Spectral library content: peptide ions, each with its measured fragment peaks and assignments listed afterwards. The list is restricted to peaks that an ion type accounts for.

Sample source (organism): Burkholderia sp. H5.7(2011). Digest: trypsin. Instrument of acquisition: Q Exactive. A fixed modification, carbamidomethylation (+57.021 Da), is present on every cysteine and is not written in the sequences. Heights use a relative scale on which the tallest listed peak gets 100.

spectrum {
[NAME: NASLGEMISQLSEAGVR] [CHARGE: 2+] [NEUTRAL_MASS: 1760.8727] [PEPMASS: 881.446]
ProductMz Intensity     label
=============================
  158.092      21.8        a2
  175.118      24.9        y1
  186.087      83.3        b2
  255.108     100.0    b3-H2O
  273.118      17.5        b3
  331.207      13.8        y3
  368.195      21.2    b4-H2O
  402.246      41.4        y4
  531.290      14.8        y5
  618.319      44.1        y6
  731.408      23.0        y7
  946.498      99.3        y9
 1059.581      45.6       y10
 1060.576      51.7   y10 M+1
 1061.582      58.3   y10 M+2
}
Probability: 99%

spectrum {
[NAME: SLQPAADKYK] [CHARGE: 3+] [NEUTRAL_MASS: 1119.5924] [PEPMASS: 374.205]
ProductMz Intensity     label
=============================
   84.045      16.4 Q-NH3 immonium
   84.081      21.6 K-NH3 immonium
   86.097      60.7 L/I immonium
  101.071      15.5 Q immonium
  129.102      43.8    y1-H2O
  130.086      11.0    y1-NH3
  136.075      14.3 Y immonium
  141.102       4.8 PA-CO internal
  147.113      16.1        y1
  169.097       6.6 PA internal
  173.128     100.0        a2
  201.123      14.0        b2
  226.118       9.2 QP internal
  244.130       7.1 DK internal
  310.176       9.0        y2
  348.189       4.2     y6 2+
  396.714      16.1     y7 2+
  438.274       7.9        y3
  451.741      21.6 y8-H2O 2+
  452.234      23.3 y8-NH3 2+
  478.226       2.1 ADKY internal
  553.295       6.6        y4
  606.324       3.5    y5-H2O
  624.336      15.6        y5
  695.373      16.1        y6
  792.421       5.7        y7
}
Probability: 99%

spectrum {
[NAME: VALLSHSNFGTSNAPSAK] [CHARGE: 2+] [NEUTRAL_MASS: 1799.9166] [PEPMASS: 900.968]
ProductMz Intensity     label
=============================
  129.103       9.3    y1-H2O
  130.087       5.7    y1-NH3
  143.118       6.5        a2
  147.113      11.7        y1
  171.113      27.5        b2
  218.151      17.0        y2
  225.099      12.0 SH internal
  238.120       7.7 APS-H2O internal
  256.129       8.6 APS internal
  284.197      53.4        b3
  305.184       6.9        y3
  384.223      14.4    y4-H2O
  402.235     100.0        y4
  466.309       5.7    b5-H2O
  473.271      17.8        y5
  484.315       5.5        b5
  587.315       8.7        y6
  593.380      12.5        a6
  603.367       6.6    b6-H2O
  621.374      15.3        b6
  650.313       7.9 y13-H2O 2+
  659.313      34.8    y13 2+
  674.352      14.8        y7
  693.829       8.2 y14-H2O 2+
  700.356      14.3    b14 2+
  702.831      23.9    y14 2+
  708.409      13.7        b7
  759.375      13.6    y15 2+
  775.391       9.8        y8
  806.915       6.8 y16-H2O 2+
  815.914      20.4    y16 2+
  822.447      10.2        b8
  832.418      28.6        y9
  851.437      10.9    y17 2+
  891.961      27.4 parent-H2O 2+
  892.461      33.3 parent-NH3 2+
  969.515      17.0        b9
  979.484      15.6       y10
 1026.549       7.4       b10
 1093.527      28.6       y11
 1127.590       6.4       b11
 1163.546       5.9   y12-NH3
 1180.563      56.8       y12
 1317.622      30.3       y13
 1328.653      12.0       b13
 1381.693       8.0   b14-H2O
 1399.699      34.1       b14
 1404.656      43.2       y14
 1517.737       7.0       y15
}
Probability: 99%

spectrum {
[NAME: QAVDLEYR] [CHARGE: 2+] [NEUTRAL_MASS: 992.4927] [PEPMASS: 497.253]
ProductMz Intensity     label
=============================
   72.081     100.0 V immonium
   86.097      70.4 L/I immonium
  101.071      12.1        a1
  136.075      15.7 Y immonium
  172.108      18.0        a2
  175.119      46.0        y1
  182.093      33.5    b2-H2O
  282.144      12.8    b3-NH3
  338.182      48.2        y2
  467.224      29.7        y3
  488.247      72.6 parent-H2O 2+
  580.302      51.8        y4
  695.339      73.1        y5
  794.396      36.4        y6
  865.438      10.9        y7
}
Probability: 99%

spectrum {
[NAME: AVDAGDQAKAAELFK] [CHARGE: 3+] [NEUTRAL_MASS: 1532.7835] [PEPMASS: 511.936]
ProductMz Intensity     label
=============================
  120.081      31.1 F immonium
  129.102      27.6    y1-H2O
  130.086      13.4    y1-NH3
  143.082       4.0 AA internal
  143.118     100.0        a2
  147.113      24.0        y1
  159.076       9.7 DA-CO internal
  171.113      27.5        b2
  187.071       6.6 DA internal
  215.102       2.5 VD internal
  244.092       5.0 DQ internal
  272.124       4.7 AAE internal
  286.140       5.5        b3
  294.181      18.7        y2
  301.113       4.0 GDQ internal
  359.119       5.4 DAGD internal
  407.264       6.5        y3
  494.775       6.7 y9-NH3 2+
  589.313      14.6    y11 2+
  624.832      18.8    y12 2+
  660.369       2.6    y6-H2O
  678.383      14.1        y6
  682.346      44.5    y13 2+
  806.475      10.7        y7
  877.513      10.6        y8
}
Probability: 99%